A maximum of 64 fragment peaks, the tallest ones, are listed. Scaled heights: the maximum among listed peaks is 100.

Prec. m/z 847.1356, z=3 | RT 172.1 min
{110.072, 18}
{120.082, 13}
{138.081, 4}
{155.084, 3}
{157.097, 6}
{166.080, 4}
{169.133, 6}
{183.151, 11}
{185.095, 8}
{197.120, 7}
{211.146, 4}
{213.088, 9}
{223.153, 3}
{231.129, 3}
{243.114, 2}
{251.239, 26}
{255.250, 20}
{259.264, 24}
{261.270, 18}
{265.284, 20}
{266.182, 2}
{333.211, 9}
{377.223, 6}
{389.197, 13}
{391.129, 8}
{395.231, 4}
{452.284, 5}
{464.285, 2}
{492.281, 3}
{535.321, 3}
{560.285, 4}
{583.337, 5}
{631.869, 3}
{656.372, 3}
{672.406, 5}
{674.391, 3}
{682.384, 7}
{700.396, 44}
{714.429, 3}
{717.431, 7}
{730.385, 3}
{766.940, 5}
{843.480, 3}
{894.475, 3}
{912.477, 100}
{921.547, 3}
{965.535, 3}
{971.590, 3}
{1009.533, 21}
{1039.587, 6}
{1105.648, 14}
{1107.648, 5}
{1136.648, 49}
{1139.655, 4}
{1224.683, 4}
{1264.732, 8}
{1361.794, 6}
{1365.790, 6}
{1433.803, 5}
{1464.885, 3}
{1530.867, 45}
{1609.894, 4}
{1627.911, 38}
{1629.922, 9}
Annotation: 110.072 (imm. H), 120.082 (imm. F), 157.097 (int. GV), 183.151 (int. PL-28), 211.146 (int. PL), 213.088 (int. PD), 395.231 (int. PPLS), 452.284 (b(1)), 464.285 (int. PPVLG), 492.281 (int. PPPLS), 535.321 (b(2)-18), 560.285 (y(5)), 672.406 (a(3)), 682.384 (b(3)-18), 700.396 (b(3)), 730.385 (y(7)), 843.480 (y(8)), 894.475 (b(5)-18), 912.477 (b(5)), 1009.533 (b(6)), 1039.587 (y(10)), 1136.648 (y(11)), 1433.803 (y(14)), 1530.867 (y(15)), 1609.894 (y(16)-18), 1627.911 (y(16))
Suggested sequence: [TMTpro]-FTFPDPPPLSPPVLGLHGVTF [near certain, 99%]
Mods: a TMTpro tag on the N-terminus; Theoretical neutral mass: 2538.3847 Da; Intensity explained: 59%; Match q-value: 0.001; Observed mass: 2538.385 Da; Cleavage: one end was not made by the enzyme; Residues the ladder does not order: T2-F3, P4-D5, P8-S10, P12-V13, G15-L16, H17-F21

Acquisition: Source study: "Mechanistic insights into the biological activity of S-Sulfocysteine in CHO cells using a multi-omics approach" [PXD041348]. The sample material stems from Cricetulus griseus. Experimental condition: run type: fraction series; strain: CHO-K1 GS; material: cells; extract: tryptic peptides, high pH reversed-phase fraction; fraction: fraction 4. The proteins underwent trypsin digestion. Data were collected on timsTOF Pro.